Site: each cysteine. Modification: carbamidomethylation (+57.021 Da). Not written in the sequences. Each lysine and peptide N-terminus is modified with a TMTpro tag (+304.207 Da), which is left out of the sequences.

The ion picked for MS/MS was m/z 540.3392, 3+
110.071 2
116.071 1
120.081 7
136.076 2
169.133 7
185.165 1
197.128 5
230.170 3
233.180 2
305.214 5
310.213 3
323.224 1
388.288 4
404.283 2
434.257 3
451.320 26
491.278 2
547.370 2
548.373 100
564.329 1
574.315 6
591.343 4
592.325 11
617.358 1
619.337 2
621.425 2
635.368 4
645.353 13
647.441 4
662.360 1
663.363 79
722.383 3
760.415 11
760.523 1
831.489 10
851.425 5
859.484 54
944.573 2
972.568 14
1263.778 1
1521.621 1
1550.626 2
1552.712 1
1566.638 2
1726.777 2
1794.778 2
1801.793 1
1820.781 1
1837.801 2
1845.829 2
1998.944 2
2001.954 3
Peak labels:
* 451.320 = y1 +K
* 548.373 = y2 +P
* 647.441 = y3 +V
* 760.523 = y4 +L
* 434.257 = b1 +E
* 491.278 = b2 +G
* 592.325 = b3 +T
* 663.363 = b4 +A
* 760.415 = b5 +P
* 859.484 = b6 +V
* 972.568 = b7 +L
* 574.315 = b3-H2O
* 645.353 = b4-H2O
* 564.329 = a3
* 635.368 = a4
* 831.489 = a6
* 944.573 = a7
* 169.133 = PV-CO internal
* 197.128 = PV internal
* 310.213 = PVL internal
* 305.214 = whole tag
Best match: EGTAPVLVPK, probability 99%
Calculated monoisotopic mass: 1617.9951 Da
Precursor mass error: +0.4 ppm
Intensity explained: 84%
Bond coverage: 9 of 9
Order not shown by the fragments: none

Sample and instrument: Sampled organism(s): Rattus norvegicus. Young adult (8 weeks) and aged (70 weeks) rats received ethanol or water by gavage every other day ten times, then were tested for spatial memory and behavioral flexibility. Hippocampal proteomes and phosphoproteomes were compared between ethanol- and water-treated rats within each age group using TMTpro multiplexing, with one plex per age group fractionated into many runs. Digest: trypsin. Run on Q Exactive HF.